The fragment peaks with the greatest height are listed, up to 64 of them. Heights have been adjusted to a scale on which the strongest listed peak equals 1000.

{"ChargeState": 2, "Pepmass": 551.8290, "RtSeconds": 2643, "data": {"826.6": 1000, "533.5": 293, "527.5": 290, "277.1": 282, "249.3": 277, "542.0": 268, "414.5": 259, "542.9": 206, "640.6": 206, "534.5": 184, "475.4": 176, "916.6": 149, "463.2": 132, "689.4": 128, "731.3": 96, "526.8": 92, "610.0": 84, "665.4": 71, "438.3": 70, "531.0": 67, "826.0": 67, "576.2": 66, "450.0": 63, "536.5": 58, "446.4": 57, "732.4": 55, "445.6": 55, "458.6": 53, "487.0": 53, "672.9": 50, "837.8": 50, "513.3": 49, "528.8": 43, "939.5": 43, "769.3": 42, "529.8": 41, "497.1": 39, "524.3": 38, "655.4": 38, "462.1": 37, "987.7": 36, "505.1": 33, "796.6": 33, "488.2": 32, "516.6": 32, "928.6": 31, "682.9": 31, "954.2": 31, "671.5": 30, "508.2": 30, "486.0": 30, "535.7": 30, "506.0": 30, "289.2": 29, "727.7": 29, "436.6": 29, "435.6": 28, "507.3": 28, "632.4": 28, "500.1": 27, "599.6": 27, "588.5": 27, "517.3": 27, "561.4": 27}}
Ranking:
* YLGELLPVAK | 0.99
Mods: none
Calculated monoisotopic mass: 1101.6434 Da
Error: +0.0 ppm
Backbone bonds with an ion: 4 of 9
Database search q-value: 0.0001
Protein match: NADP-dependent oxidoreductase domain-containing protein (BN1723_011275, A0A0G4L602)
Organism: Verticillium longisporum
Annotated peaks: a2 (249.3); b2 (277.1); y4 (414.5); b4 (463.2); y5 (527.5); b5 (576.2); y6 (640.6); b6-H2O (671.5); b6 (689.4); y8 (826.6)

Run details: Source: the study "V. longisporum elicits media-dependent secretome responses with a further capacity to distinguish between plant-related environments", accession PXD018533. The sample was taken from Verticillium longisporum. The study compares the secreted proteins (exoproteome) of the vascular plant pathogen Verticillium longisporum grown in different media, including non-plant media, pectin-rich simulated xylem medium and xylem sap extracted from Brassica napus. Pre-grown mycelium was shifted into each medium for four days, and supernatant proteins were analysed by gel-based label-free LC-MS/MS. Sample conditions: strain: Vl43; material: culture supernatant (exoproteome); medium: simulated xylem medium; time: 4 days in test medium after 4 days pre-culture. The proteins were cleaved with trypsin. Instrument: LTQ Orbitrap Velos; fragmentation: CID. Low-resolution MS/MS; allow 0.5 m/z on fragment masses.